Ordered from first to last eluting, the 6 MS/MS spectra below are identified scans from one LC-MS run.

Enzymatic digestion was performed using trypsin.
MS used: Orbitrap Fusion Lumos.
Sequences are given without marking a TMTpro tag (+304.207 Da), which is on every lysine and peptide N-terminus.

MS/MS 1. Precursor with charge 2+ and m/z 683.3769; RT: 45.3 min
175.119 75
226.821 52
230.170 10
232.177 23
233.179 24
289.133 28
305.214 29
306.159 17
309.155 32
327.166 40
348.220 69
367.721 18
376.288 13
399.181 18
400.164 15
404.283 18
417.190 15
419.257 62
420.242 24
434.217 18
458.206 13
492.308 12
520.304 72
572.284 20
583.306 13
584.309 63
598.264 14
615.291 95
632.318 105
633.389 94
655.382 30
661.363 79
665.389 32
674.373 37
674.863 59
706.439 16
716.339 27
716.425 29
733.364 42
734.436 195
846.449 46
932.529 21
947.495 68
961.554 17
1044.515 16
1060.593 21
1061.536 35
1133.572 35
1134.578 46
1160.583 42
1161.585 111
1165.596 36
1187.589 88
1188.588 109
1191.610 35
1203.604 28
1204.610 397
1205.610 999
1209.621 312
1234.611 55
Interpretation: NTLTPTQMR (confident, 99%)
Mods: only the fixed ones | Backbone bonds with an ion: 7 of 8 | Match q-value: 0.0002 | Residues whose order the peaks leave open: P5-T6
Annotated peaks:
175.119	y1
289.133	y2-NH3
305.214	intact tag
306.159	y2
309.155	PTQ-H2O internal
327.166	PTQ internal
417.190	y3-NH3
419.257	b1
434.217	y3
458.206	PTQM internal
492.308	a2
520.304	b2
615.291	y5-NH3
632.318	y5
633.389	b3
674.373	precursor-H2O++
674.863	precursor-NH3++
706.439	a4
716.339	y6-NH3
716.425	b4-H2O
733.364	y6
734.436	b4
846.449	y7
932.529	b6
947.495	y8
1060.593	b7

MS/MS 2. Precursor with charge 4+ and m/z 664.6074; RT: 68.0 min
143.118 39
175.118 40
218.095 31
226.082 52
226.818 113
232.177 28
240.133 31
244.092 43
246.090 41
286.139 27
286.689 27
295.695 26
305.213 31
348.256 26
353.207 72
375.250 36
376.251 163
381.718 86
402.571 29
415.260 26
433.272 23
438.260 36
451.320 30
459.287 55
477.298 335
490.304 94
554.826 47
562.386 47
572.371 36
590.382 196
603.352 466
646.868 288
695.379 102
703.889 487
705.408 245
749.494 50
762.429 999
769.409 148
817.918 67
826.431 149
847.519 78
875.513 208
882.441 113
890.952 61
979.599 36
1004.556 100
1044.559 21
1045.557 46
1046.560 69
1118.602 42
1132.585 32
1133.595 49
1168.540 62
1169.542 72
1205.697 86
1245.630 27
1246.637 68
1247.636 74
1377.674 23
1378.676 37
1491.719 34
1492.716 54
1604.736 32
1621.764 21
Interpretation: ATIDGLENMNSPEMVAAKR (confident, 99%)
Mods: only the fixed ones | Backbone bonds with an ion: 15 of 18 | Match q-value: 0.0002 | Residues whose order the peaks leave open: M14-V15, A16-K18
Annotated peaks:
175.118	y1
218.095	NM-CO internal
226.082	EN-H2O internal
244.092	EN internal
246.090	NM internal
286.139	IDG internal
305.213	intact tag
348.256	a1
375.250	y4++
376.251	b1
402.571	y8+++
459.287	b2-H2O
477.298	b2
490.304	y6++
554.826	y7++
562.386	a3
572.371	b3-H2O
590.382	b3
603.352	y8++
646.868	y9++
695.379	y10-NH3++
703.889	y10++
705.408	b4
749.494	y4
762.429	b5
769.409	y11++
817.918	y12-NH3++
826.431	y12++
847.519	a6
875.513	b6
882.441	y13-NH3++
890.952	y13++
979.599	y6
1004.556	b7
1118.602	b8
1205.697	y8

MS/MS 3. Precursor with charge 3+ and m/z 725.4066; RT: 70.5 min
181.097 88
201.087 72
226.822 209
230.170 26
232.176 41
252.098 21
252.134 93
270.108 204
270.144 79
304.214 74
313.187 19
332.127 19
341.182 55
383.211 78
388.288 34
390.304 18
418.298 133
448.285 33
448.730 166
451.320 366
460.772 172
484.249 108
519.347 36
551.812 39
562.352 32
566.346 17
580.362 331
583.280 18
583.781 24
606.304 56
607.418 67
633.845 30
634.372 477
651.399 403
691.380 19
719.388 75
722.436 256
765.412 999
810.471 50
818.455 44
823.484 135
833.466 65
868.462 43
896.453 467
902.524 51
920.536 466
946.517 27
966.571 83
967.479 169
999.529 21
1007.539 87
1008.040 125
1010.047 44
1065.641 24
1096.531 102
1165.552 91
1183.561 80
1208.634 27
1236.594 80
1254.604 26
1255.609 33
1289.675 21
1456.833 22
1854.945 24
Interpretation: DGEIVQYVPFDKR (fairly confident, 90%)
Mods: only the fixed ones | Backbone bonds with an ion: 8 of 12 | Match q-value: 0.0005 | Residues whose order the peaks leave open: D1-E3, P9-F10, K12-R13
Annotated peaks:
304.214	y2++
606.304	b3
607.418	y2
719.388	b4
722.436	y3
818.455	b5
946.517	b6
966.571	y5
1065.641	y6
1208.634	b8
Likely co-fragmented peptide: ITDMMAESAPTAAEK (3+, m/z 725.38): y1 451.320, b2 519.347, y2 580.362, b3 634.372, y3 651.399, b4 765.412, y5 823.484, b5 896.453, y6 920.536, b7 1096.531, b8 1183.561, b9 1254.604

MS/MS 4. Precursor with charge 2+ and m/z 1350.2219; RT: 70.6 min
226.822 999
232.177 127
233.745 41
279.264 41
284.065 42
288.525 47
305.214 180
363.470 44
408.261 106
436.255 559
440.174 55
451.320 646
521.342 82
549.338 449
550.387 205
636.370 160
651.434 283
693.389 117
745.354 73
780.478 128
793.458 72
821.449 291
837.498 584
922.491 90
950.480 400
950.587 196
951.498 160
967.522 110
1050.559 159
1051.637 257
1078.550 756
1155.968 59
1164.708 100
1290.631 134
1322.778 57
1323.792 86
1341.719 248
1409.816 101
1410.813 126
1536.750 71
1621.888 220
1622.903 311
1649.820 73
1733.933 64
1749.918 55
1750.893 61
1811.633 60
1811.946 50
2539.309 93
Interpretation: MISGQEQPDSGTITLGETVK (confident, 99%)
Mods: only the fixed ones | Backbone bonds with an ion: 16 of 19 | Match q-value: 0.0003 | Residues whose order the peaks leave open: E6-Q7, P8-D9, G11-T12
Annotated peaks:
305.214	intact tag
408.261	a1
436.255	b1
451.320	y1
521.342	a2
549.338	b2
550.387	y2
636.370	b3
651.434	y3
693.389	b4
780.478	y4
793.458	a5
821.449	b5
837.498	y5
950.587	y6
1050.559	a7
1051.637	y7
1078.550	b7
1164.708	y8
1290.631	b9
1322.778	y10
1323.792	y10 13C
1341.719	precursor-NH3++
1409.816	y11
1410.813	y11 13C
1621.888	y13
1622.903	y13 13C

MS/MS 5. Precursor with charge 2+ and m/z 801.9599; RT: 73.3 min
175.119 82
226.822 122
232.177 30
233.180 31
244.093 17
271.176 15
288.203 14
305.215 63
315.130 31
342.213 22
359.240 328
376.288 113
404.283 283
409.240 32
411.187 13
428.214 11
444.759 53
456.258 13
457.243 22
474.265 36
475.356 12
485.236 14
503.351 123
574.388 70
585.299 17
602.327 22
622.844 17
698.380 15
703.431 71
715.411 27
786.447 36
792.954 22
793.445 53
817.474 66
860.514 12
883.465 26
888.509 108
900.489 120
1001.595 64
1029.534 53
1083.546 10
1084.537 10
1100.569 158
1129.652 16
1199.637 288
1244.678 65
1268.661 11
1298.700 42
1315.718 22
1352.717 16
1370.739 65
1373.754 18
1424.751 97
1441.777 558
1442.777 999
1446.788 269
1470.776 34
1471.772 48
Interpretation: VVAENALQDALR (confident, 99%)
Mods: only the fixed ones | Backbone bonds with an ion: 11 of 11 | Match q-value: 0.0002 | Residues whose order the peaks leave open: none
Annotated peaks:
175.119	y1
244.093	EN internal
271.176	y2-NH3
288.203	y2
305.215	intact tag
315.130	AEN internal
342.213	y3-NH3
359.240	y3
376.288	a1
404.283	b1
428.214	ENAL internal
456.258	y4-H2O
457.243	y4-NH3
474.265	y4
475.356	a2
503.351	b2
574.388	b3
585.299	y5-NH3
602.327	y5
698.380	y6-NH3
703.431	b4
715.411	y6
786.447	y7
792.954	precursor-H2O++
793.445	precursor-NH3++
817.474	b5
860.514	a6
883.465	y8-NH3
888.509	b6
900.489	y8
1001.595	b7
1029.534	y9
1083.546	y10-NH3
1100.569	y10
1129.652	b8
1199.637	y11
1244.678	b9
1298.700	b10-NH3
1315.718	b10

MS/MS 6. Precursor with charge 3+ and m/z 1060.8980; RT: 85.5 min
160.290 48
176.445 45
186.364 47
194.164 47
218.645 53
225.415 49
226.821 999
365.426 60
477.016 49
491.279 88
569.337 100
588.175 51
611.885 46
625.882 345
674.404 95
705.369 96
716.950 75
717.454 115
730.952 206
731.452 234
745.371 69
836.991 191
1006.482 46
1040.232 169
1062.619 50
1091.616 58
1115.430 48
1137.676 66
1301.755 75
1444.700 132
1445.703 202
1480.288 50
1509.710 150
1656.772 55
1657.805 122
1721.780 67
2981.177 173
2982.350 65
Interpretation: ADVDKLPIPDPEDELGYVM[Oxidation]NAVR (fairly confident, 90%)
Mods: oxidation on M19 | Backbone bonds with an ion: 7 of 22 | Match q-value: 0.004 | Residues whose order the peaks leave open: A1-D2, V3-D4, P9-D10, P11-R23
Annotated peaks:
491.279	b2
569.337	b5++
625.882	b6++
674.404	b7++
705.369	b4
730.952	b8++
731.452	b8++ 13C
836.991	b10++
1137.676	b5
1444.700	y13-CH4SO
1445.703	y13-CH4SO 13C